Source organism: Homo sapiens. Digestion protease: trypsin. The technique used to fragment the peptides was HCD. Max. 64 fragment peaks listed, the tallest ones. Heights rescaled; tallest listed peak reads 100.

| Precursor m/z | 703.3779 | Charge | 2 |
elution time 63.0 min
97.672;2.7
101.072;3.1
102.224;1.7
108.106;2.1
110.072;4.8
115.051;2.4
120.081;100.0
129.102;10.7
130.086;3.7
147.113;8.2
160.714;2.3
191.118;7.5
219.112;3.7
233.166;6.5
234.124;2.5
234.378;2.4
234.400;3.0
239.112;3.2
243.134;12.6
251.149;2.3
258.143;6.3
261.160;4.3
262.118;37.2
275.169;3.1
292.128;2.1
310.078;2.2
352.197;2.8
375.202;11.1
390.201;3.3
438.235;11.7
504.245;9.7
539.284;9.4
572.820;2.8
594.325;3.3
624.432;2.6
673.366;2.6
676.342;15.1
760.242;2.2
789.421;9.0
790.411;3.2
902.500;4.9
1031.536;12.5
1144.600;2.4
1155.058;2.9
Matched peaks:
- 120.081: Imm-F
- 262.118: b2
- 676.342: y5
- 243.134: internal LE
- 1031.536: y8
- 438.235: y3
- 375.202: b3
- 129.102: y1-18
- 504.245: b4
- 539.284: y4
- 789.421: y6
- 147.113: y1
- 233.166: internal FL-28
- 258.143: y2-17
- 902.500: y7
- 110.072: Imm-H
- 261.160: internal FL
- 130.086: y1-17
- 390.201: internal FLE
- 239.112: internal HT
- 275.169: y2
- 101.072: Imm-Q
- 352.197: internal LHT
- 572.820: y9(2+)
- 234.124: a2
- 115.051: b1
- 251.149: internal LH
- 292.128: internal YQ
Peptide call: (carb)-AFLEILHTYQK
How sure: very high, 99%
Mods: carbamylation on the N-terminus
Monoisotopic mass: 1404.7402 Da
Error: +0.8 ppm
Intensity explained: 87%
Source protein: Paired amphipathic helix protein Sin3a (SIN3A, Q96ST3)
Taxon: Homo sapiens